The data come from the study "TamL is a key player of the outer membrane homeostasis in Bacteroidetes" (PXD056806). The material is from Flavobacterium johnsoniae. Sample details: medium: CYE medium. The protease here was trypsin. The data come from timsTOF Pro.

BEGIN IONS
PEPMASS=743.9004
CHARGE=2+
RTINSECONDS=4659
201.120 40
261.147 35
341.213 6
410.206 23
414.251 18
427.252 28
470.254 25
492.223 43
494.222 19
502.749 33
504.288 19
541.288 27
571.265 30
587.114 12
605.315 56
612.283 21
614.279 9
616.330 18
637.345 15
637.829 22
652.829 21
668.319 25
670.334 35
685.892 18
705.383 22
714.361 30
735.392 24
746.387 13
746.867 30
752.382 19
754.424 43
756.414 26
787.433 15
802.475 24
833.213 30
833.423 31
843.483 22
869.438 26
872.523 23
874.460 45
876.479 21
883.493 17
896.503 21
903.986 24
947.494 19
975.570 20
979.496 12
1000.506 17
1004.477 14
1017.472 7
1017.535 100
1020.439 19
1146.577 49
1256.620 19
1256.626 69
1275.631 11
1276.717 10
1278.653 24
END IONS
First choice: LVQEALEVLMEGR (99%)
PTMs: none
Chemical formula: C64H111N17O21S
Monoisotopic mass: 1485.7861 Da
Intensity explained: 32%
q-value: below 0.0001
Neutral mass: 1485.786 Da
Marked peaks: 1017.535 [y9+], 1256.626 [y11-H2O+], 605.315 [y5+], 1146.577 [y10+], 492.223 [y4+], 833.423 [y7+], 541.288 [b5+], 470.254 [b4+], 735.392 [precursor-NH3++], 637.829 [y11++], 1000.506 [y9-NH3+], 637.345 [b6-NH3+], 341.213 [b3+]